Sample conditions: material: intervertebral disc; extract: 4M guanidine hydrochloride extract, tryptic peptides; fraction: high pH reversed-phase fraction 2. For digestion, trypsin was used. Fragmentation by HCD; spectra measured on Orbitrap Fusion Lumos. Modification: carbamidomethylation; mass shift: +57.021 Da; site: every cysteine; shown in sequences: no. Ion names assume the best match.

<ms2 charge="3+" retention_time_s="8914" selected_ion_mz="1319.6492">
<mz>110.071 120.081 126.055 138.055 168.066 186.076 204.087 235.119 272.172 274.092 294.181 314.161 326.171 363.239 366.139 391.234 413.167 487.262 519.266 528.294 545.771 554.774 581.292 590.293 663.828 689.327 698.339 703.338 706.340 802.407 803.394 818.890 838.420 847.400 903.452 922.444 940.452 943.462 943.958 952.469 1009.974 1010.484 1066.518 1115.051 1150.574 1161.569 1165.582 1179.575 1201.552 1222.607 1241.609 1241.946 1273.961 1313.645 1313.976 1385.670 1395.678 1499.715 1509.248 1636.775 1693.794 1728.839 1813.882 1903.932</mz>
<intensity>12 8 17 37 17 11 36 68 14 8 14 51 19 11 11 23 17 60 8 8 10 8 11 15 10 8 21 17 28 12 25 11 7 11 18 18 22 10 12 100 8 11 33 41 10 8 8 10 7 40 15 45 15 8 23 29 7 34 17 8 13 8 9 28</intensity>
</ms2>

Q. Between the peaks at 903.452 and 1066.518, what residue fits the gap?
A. Peak-to-peak difference 163.066; matches tyrosine (Y), residue mass 163.063.

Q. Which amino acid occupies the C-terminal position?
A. Residue: arginine (R).

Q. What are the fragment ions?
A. y2 272.17 | y4 487.26 | y6 703.34 | y7 802.41 | y8 903.45 | y9 1066.52 | y10 1165.58 | y11 1222.61 | y12 1385.67 | y13 1499.72 | y14 1636.78 | y14²⁺ 818.89 | y15 1693.79 | y15²⁺ 847.40 | y17 1903.93 | y17²⁺ 952.47 | y18²⁺ 1009.97 | y20²⁺ 1115.05 | y21²⁺ 1150.57 | y28²⁺ 1509.25 | y35³⁺ 1241.61 | y36³⁺ 1273.96 | b2 235.12 | b5 528.29 | b9 940.45 | b11²⁺ 554.77 | b12 1179.58 | b12²⁺ 590.29 | b13²⁺ 663.83 | b17 1728.84 | y17-H2O²⁺ 943.46 | y17-NH3²⁺ 943.96 | b3-H2O 314.16 | b9-H2O 922.44 | b11-H2O²⁺ 545.77 | b12-H2O 1161.57 | b12-H2O²⁺ 581.29 | b14-H2O 1395.68 | b14-H2O²⁺ 698.34 | precursor-H2O³⁺ 1313.65 | precursor-NH3³⁺ 1313.98 | internal PPV 294.18 | internal PLD 326.17 | internal PPPV 391.23 | internal PAED 413.17 | internal PLGHN 519.27 | imm(H) 110.07 | imm(F) 120.08 | y18²⁺ iso1 1010.48 | y35³⁺ iso1 1241.95

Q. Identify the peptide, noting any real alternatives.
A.
  HPPPVPAEDPAAFSMLAPLDPLGHNYGVYTVTDQSPR: confident